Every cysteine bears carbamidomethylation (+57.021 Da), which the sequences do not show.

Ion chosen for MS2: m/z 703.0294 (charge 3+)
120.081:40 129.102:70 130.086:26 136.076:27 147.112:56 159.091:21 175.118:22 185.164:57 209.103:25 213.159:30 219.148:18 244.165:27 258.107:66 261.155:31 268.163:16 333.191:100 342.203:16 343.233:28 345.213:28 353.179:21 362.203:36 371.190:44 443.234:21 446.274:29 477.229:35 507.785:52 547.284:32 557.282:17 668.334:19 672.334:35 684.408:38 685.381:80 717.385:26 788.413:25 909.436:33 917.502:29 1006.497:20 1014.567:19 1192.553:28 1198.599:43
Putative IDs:
1. KAGGHEESIPSPPGYSAVPVK, probable
Theoretical neutral mass: 2106.0746 Da
Error: -3.9 ppm
Matched intensity: 30%
Cleavages seen: 6 of 20
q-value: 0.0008
From protein: Ribosomal RNA-processing protein 7 homolog A (Rrp7a, Q9D1C9)
Location: 9-29
Precursor neutral mass: 2106.066 Da
Residues whose order the peaks leave open: K1-I9, P13-V18, P19-V20
Peaks accounted for: 120.081: b3-H2O++, 129.102: y1-H2O, 130.086: y1-NH3, 136.076: Y immonium, 147.112: y1, 268.163: internal AVP, 343.233: y3, 507.785: y10++, 909.436: b9, 917.502: y9, 1006.497: b10, 1014.567: y10

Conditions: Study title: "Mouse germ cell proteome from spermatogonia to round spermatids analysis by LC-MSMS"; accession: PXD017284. In terms of species, the sample is from Mus musculus. Experimental condition: material: male germ cells; fraction: fraction 3. For digestion, trypsin was used. Run on Q Exactive HF, fragmented with HCD.